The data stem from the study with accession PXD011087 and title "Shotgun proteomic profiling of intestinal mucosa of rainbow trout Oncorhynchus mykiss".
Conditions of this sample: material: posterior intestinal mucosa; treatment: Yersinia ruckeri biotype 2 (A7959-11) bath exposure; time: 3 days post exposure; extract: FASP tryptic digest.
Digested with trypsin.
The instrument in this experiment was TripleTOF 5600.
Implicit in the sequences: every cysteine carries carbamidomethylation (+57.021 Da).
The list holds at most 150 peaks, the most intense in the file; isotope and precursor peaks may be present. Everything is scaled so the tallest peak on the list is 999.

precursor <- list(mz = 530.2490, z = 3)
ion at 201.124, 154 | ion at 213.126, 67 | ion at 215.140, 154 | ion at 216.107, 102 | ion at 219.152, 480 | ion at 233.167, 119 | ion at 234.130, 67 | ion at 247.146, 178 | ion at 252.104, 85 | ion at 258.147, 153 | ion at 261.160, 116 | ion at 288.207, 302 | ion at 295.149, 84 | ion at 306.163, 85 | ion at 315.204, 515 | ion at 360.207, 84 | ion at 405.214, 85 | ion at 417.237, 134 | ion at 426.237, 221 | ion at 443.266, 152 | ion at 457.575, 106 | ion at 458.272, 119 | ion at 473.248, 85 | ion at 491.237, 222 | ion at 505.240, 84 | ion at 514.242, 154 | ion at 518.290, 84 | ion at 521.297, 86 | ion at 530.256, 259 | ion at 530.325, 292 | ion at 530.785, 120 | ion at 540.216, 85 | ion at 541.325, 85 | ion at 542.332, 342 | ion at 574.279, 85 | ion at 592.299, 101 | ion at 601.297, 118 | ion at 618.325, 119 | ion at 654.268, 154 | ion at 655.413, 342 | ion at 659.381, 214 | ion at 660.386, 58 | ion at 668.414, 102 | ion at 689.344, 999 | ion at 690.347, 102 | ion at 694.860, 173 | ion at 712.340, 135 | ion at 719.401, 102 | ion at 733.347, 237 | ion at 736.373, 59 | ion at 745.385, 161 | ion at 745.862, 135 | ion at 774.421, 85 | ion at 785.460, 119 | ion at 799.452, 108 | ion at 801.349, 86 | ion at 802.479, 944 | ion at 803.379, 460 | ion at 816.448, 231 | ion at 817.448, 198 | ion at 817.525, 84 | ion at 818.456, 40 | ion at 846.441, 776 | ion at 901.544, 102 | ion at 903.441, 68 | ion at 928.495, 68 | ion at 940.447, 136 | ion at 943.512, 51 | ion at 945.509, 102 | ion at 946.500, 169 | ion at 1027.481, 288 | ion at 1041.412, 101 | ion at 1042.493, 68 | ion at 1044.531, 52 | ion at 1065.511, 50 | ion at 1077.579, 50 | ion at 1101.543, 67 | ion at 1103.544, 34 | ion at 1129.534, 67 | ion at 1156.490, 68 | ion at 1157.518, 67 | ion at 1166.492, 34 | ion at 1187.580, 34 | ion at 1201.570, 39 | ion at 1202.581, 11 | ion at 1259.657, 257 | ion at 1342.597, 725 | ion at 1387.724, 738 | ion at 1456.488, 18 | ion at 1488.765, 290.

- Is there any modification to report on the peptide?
  The answer is no.

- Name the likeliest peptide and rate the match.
  * VFWESHNPTQGMR 99%

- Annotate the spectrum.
  a2	219.15
b2	247.15
y2	306.16
y4	491.24
y9-H2O²⁺	505.24
y9²⁺	514.24
y5-H2O	574.28
y5	592.30
y6	689.34
y6 iso1	690.35
y7	803.38
y8	940.45
y9	1027.48
y11	1342.60

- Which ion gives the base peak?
  m/z 689.344 corresponds to y6, i.e. the last 6 residues (PTQGMR), charge 1+.